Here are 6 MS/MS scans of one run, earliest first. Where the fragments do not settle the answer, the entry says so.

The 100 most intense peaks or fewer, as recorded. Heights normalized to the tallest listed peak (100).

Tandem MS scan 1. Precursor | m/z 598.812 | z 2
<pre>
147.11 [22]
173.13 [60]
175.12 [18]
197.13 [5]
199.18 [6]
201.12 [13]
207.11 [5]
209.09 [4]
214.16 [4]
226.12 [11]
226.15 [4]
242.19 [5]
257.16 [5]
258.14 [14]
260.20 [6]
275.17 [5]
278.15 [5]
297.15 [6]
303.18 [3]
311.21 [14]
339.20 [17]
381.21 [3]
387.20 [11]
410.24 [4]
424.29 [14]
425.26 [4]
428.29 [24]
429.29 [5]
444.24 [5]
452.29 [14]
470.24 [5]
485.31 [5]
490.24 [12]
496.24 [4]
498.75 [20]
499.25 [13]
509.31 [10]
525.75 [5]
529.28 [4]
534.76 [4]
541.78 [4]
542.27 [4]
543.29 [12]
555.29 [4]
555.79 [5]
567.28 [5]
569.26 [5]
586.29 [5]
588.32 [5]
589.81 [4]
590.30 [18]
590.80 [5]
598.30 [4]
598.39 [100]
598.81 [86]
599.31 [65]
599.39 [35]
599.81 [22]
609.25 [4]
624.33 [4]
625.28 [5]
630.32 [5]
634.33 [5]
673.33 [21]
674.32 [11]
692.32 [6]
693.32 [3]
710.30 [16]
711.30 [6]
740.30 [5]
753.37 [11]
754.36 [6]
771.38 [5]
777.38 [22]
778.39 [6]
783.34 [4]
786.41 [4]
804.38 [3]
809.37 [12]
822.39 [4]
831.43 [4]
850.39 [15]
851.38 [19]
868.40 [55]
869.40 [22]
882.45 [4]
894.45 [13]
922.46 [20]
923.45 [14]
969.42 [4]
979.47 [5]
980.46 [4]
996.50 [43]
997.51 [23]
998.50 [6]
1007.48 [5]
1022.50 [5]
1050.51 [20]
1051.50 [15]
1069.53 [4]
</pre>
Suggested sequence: SLKDEDVLQK + a sodium ion in place of a proton (+21.982 Da) (site open) 0.90
Peaks accounted for:
147.11,y1
173.13,a2
201.12,b2
242.19,internal LK
257.16,y2-H2O
258.14,y2-NH3
275.17,y2
311.21,b3-H2O
444.24,b4
490.24,y8-NH3++
498.75,y8++
525.75,b9++
555.29,y9++
555.79,y9++ isotope
589.81,prec-H2O++
590.30,prec-NH3++
590.80,prec-NH3++ isotope
598.81,prec++
599.31,prec++ isotope
599.81,prec++ 2nd isotope
624.33,y5
710.30,b6
711.30,b6 isotope
753.37,y6
809.37,b7
850.39,y7-H2O
851.38,y7-NH3
868.40,y7
869.40,y7 isotope
894.45,a8
922.46,b8
979.47,y8-NH3
996.50,y8
997.51,y8 isotope
1050.51,b9

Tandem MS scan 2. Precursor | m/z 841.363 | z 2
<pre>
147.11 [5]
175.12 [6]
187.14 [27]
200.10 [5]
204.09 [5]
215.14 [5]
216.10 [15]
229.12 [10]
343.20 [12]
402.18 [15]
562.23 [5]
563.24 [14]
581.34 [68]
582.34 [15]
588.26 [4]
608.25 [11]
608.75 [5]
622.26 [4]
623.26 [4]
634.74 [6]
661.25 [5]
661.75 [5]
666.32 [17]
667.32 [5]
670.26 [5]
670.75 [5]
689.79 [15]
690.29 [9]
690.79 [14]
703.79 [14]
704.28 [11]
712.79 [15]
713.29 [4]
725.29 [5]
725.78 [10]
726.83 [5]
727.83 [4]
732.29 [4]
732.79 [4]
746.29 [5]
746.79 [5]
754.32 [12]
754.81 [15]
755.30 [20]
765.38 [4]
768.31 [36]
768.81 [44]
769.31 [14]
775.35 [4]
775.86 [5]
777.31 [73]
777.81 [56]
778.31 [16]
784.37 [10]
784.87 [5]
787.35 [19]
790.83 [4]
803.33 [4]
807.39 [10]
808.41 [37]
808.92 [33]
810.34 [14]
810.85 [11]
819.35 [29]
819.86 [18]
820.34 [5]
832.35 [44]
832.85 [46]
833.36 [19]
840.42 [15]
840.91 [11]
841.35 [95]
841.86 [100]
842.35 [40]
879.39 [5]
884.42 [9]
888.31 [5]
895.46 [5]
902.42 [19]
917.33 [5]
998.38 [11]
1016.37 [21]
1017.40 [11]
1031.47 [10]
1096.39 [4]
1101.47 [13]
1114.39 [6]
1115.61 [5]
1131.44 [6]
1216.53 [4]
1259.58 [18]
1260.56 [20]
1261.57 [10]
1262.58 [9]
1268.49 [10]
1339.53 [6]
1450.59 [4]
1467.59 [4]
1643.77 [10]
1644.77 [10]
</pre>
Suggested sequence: TIQAHDVGGYYYEK + a calcium ion in place of two protons (+37.947 Da) (site open) 0.90
Peaks accounted for:
147.11,y1
187.14,a2
215.14,b2
343.20,b3
402.18,b7++
622.26,b11++
634.74,y10++
661.75,y11-NH3++
670.26,y11++
670.75,y11++ isotope
703.79,b12++
704.28,b12++ isotope
725.29,y12-H2O++
725.78,y12-NH3++
768.31,b13++
768.81,b13++ isotope
769.31,b13++ 2nd isotope
790.83,y13++
803.33,b7
832.35,prec-H2O++
832.85,prec-H2O++ isotope
833.36,prec-H2O++ 2nd isotope
879.39,y7
1114.39,y9-NH3
1131.44,y9
1268.49,y10
1339.53,y11
1450.59,y12-NH3
1467.59,y12

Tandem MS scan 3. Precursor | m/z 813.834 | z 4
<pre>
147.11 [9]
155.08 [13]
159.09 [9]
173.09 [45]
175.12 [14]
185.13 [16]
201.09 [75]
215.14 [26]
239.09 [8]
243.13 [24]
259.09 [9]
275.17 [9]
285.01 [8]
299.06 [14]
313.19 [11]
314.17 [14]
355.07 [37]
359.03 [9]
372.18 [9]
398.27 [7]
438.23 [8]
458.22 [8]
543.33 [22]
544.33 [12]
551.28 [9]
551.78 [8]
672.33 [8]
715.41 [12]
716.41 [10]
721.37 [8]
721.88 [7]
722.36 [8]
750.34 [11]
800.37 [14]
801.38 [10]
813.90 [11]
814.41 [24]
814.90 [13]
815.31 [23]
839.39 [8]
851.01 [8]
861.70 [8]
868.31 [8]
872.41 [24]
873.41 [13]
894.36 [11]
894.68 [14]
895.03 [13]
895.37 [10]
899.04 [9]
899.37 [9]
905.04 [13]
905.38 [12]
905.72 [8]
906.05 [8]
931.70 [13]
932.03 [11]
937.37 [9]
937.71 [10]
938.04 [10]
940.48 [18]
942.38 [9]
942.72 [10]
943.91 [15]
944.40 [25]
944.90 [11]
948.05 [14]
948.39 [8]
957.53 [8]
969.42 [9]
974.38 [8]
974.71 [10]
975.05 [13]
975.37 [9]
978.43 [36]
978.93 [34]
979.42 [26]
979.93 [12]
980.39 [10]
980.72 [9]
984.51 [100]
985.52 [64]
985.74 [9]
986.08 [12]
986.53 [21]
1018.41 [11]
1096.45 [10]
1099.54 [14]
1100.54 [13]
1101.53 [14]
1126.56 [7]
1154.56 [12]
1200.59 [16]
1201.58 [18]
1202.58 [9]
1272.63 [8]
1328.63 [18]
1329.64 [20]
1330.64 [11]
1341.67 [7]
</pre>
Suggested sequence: AELEEMEETHPS[Phospho]DEEGEETKAESFYQK 0.90
Bond coverage: 10 of 26
Peaks accounted for:
147.11,y1
173.09,a2
201.09,b2
275.17,y2
314.17,b3
372.18,internal ELE
438.23,y3
551.28,y9++
672.33,y5
872.41,y7
873.41,y7 isotope
894.36,y22+++
937.37,y23+++
937.71,y23+++ isotope
938.04,y23+++ 2nd isotope
978.43,y17-H3PO4++
978.93,y17-H3PO4++ isotope
979.42,y17-H3PO4++ 2nd isotope
979.93,y17-H3PO4++ 3rd isotope
980.39,y24+++
980.72,y24+++ isotope
1018.41,y17-H2O++

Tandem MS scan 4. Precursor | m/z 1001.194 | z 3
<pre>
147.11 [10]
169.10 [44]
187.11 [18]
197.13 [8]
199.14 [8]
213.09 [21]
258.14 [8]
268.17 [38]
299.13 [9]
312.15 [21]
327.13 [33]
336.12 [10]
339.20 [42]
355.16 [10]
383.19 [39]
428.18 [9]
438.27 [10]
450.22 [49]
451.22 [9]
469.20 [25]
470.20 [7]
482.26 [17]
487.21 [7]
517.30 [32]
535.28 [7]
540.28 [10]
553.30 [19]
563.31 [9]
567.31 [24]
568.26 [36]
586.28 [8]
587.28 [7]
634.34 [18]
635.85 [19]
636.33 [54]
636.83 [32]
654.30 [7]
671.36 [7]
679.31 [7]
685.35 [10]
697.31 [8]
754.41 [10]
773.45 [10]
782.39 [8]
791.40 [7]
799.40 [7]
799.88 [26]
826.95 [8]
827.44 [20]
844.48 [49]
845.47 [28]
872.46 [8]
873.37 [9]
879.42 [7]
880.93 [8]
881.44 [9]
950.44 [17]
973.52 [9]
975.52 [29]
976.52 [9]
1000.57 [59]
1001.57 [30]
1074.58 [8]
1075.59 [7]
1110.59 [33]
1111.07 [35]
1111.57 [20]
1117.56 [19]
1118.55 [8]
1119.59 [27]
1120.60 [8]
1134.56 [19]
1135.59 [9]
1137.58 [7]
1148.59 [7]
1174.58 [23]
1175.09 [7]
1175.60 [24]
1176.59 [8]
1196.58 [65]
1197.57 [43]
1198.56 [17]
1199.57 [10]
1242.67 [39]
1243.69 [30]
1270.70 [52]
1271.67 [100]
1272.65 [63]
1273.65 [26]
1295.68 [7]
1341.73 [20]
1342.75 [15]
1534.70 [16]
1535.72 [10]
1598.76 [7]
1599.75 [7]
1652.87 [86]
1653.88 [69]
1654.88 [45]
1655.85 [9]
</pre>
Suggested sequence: DVPAVAVEPEQNVPDVAPVVSDQKPSVSK at M+1 0.65; or DVPAVAVEPEQN[Deamidated]VPDVAPVVSDQKPSVSK 0.25; or DVPAVAVEPEQ[Deamidated]NVPDVAPVVSDQKPSVSK 0.05
Deamidation and a 13C precursor both add about 1 Da.
Peaks accounted for (first sequence):
147.11,y1
187.11,a2
268.17,internal VPA
312.15,b3
339.20,internal PAVA
355.16,internal PEQ
383.19,b4
438.27,internal PAVAV
469.20,internal PEQN
482.26,b5
517.30,y5
535.28,b6-H2O
553.30,b6
567.31,internal PAVAVE
635.85,y12++
773.45,y7
826.95,y16++
827.44,y16++ isotope
975.52,y9
976.52,y9 isotope
1074.58,y10
1075.59,y10 isotope
1110.59,y21++
1117.56,b11-H2O
1118.55,b11-NH3
1270.70,y12
1341.73,y13
1652.87,y16
1653.88,y16 isotope
1654.88,y16 2nd isotope

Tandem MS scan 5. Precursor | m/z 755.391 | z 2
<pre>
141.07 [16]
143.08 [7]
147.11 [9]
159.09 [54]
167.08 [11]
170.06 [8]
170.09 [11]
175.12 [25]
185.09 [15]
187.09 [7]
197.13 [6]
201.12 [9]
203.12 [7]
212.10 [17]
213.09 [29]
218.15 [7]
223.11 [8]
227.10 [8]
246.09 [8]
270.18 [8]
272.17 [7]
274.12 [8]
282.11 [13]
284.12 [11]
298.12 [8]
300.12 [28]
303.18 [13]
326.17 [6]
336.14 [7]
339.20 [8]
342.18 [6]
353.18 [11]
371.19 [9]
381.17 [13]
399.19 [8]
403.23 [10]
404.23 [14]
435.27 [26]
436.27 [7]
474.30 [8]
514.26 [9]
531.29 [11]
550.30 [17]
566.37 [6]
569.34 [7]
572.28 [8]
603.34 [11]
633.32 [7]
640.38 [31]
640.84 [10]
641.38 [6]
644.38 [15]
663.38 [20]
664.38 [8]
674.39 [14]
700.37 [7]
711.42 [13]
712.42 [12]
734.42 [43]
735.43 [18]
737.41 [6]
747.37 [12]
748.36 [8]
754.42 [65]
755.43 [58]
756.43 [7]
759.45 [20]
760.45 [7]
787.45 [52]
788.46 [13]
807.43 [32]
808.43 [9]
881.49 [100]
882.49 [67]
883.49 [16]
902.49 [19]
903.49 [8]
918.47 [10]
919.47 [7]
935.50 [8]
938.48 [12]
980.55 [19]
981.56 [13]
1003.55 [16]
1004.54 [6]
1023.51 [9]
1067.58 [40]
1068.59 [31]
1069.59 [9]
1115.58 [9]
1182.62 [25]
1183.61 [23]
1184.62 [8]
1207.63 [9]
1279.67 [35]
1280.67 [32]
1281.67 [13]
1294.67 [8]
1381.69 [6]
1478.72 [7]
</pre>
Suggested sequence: GTAPDSVFALDFLR at M+1 0.99
Bond coverage: 10 of 13
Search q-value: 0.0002
Peaks accounted for:
141.07,b2-H2O
175.12,y1
212.10,b3-H2O
282.11,internal PDS-H2O
284.12,internal APD
300.12,internal PDS
399.19,internal PDSV
435.27,y3
436.27,y3 isotope
550.30,y4
663.38,y5
734.42,y6
735.43,y6 isotope
881.49,y7
882.49,y7 isotope
883.49,y7 2nd isotope
980.55,y8
981.56,y8 isotope
1067.58,y9
1068.59,y9 isotope
1069.59,y9 2nd isotope
1182.62,y10
1183.61,y10 isotope
1184.62,y10 2nd isotope
1279.67,y11
1280.67,y11 isotope
1281.67,y11 2nd isotope

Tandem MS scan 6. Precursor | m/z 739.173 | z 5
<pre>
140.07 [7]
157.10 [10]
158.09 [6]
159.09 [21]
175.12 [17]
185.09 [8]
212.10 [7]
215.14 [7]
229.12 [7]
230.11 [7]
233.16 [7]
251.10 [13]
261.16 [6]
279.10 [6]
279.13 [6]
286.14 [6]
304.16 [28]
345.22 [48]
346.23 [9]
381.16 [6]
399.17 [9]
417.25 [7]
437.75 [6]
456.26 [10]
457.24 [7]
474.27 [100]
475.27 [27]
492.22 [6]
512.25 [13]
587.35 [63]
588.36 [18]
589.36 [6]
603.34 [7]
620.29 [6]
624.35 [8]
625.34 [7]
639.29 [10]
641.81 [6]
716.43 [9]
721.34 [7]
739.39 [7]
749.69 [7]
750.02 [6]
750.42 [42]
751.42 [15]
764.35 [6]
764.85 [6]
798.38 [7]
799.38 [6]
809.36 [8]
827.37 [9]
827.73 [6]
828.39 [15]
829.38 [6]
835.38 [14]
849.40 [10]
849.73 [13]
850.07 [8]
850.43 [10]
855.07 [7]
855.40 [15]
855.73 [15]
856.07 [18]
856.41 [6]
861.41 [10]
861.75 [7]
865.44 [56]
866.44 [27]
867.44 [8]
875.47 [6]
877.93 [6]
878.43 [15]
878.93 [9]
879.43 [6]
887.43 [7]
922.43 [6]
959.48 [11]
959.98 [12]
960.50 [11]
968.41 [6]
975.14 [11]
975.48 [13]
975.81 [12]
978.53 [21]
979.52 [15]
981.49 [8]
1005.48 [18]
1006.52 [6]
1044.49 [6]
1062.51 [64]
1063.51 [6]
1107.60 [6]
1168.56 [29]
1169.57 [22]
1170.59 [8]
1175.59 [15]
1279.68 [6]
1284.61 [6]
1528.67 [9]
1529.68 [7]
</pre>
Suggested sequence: QTWLLLHMYDEDKVPEQHFSTLLDYLEGLR at M+2 0.90
Bond coverage: 10 of 29
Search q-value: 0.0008
Peaks accounted for:
158.09,y1-NH3
159.09,immonium W
175.12,y1
212.10,b2-H2O
215.14,internal TL
229.12,internal LD
230.11,b2
251.10,internal YD-CO
279.10,internal YD
345.22,y3
346.23,y3 isotope
399.17,b3-NH3
437.75,b7-H2O++
456.26,y4-H2O
457.24,y4-NH3
474.27,y4
475.27,y4 isotope
492.22,internal PEQH
512.25,b4-NH3
587.35,y5
624.35,b5-H2O
625.34,b5-NH3
639.29,internal PEQHF
750.42,y6
751.42,y6 isotope
764.35,b12-H2O++
764.85,b12-H2O++ isotope
828.39,b13-H2O++
865.44,y7
866.44,y7 isotope
867.44,y7 2nd isotope
875.47,b7-NH3
877.93,b14-H2O++
878.43,b14-NH3++
878.93,b14-NH3++ isotope
879.43,b14-NH3++ 2nd isotope
959.48,y16++
959.98,y16++ isotope
960.50,y8-H2O
978.53,y8
1006.52,b8-NH3
1279.68,y11
1284.61,b10-NH3
1528.67,b12-NH3
1529.68,b12-NH3 isotope

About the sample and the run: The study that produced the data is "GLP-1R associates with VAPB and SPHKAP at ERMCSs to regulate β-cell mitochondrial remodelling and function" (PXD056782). The sample was sourced from Rattus norvegicus. Conditions of this sample: material: beta cell line (insulinoma cells); extract: anti-FLAG co-immunoprecipitate, on-bead tryptic digest. The protease used was trypsin. Recorded with HCD fragmentation (instrument: Q Exactive).